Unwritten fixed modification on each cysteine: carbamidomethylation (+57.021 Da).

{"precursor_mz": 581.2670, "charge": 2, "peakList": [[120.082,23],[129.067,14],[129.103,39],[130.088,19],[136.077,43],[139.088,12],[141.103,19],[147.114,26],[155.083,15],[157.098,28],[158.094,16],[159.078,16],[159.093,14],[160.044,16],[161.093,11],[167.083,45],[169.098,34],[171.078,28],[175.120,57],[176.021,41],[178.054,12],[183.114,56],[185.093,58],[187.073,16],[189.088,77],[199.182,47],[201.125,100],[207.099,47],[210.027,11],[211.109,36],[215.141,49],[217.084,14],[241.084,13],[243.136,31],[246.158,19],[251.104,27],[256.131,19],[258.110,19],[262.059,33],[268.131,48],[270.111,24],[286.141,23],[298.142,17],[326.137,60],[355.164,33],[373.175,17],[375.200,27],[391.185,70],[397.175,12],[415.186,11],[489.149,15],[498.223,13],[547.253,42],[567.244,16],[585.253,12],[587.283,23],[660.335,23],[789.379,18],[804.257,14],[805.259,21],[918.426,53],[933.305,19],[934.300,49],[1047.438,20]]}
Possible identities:
  EVDATSPAPSTS (prob. 0.85)
Chemical formula: C47H76N12O22
Monoisotopic mass: 1160.5197 Da
Precursor mass error: -0.2 ppm
Intensity explained: 26%
Protein match: Gamma-interferon-inducible protein 16 (IFI16, Q16666)
Position in protein: 101-112
Species: Homo sapiens
Measured neutral mass: 1160.519 Da
Termini: one end was not made by the enzyme
Order not shown by the fragments: E1-A4, T5-A8, P9-S10, T11-S12
Fragment assignments: 189.088 is y(2)-H2O, 201.125 is a(2), 207.099 is y(2), 211.109 is b(2)-H2O, 256.131 is internal SPA, 286.141 is internal VDA, 326.137 is b(3)-H2O, 373.175 is y(4)-H2O, 391.185 is y(4), 397.175 is b(4)-H2O, 415.186 is b(4), 498.223 is b(5)-H2O, 585.253 is b(6)-H2O

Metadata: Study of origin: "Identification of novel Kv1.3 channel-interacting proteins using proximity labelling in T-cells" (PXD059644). Organism of origin: Homo sapiens. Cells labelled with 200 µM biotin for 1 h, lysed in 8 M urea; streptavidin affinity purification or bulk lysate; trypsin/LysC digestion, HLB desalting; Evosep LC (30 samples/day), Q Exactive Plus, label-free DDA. Sample details: strain: Jurkat clone E6-1; material: cells; medium: RPMI-1640 with 10% FBS. Proteins were cut into peptides with trypsin. These are deconvoluted peaks, so an ion of higher charge, the precursor included, can appear at its 1+ m/z.